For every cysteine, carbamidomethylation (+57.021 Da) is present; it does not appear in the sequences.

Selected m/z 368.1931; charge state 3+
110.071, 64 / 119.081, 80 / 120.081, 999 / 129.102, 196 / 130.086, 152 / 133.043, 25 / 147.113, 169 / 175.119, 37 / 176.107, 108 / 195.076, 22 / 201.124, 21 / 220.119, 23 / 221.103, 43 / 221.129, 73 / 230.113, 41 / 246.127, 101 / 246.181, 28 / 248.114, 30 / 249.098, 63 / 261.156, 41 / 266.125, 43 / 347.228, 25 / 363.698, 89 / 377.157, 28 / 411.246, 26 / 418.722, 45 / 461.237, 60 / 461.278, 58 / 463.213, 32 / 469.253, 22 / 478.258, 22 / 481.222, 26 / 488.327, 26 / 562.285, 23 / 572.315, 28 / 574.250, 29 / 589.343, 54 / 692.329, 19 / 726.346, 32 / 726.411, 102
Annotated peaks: {"147.11": "y1", "246.18": "y2", "347.23": "y3", "461.28": "y4", "363.70": "y6++", "478.26": "y8++", "129.10": "y1-H2O", "130.09": "y1-NH3", "418.72": "y7-H2O++", "469.25": "y8-H2O++", "221.13": "a2", "201.12": "int. TV", "230.11": "int. TQ", "266.13": "int. QH", "110.07": "H immonium", "120.08": "F immonium"}
Match: FTQHQNTVK
Confidence in the match: high
Modified residues: none | Chemical formula: C48H75N15O15 | Calculated monoisotopic mass: 1101.5567 Da | Precursor mass error: +0.7 ppm | Share of listed intensity explained: 66% | Protein's organism: Homo sapiens

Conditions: The sample was sourced from Homo sapiens. Recorded for this sample: clinical group: histologically normal; time: adult; material: adrenal gland; extract: SDS-PAGE gel protein fractionation; method: gel fractionation, LTQ Orbitrap Elite; fraction: 04. The protease here was trypsin. Acquired with HCD fragmentation.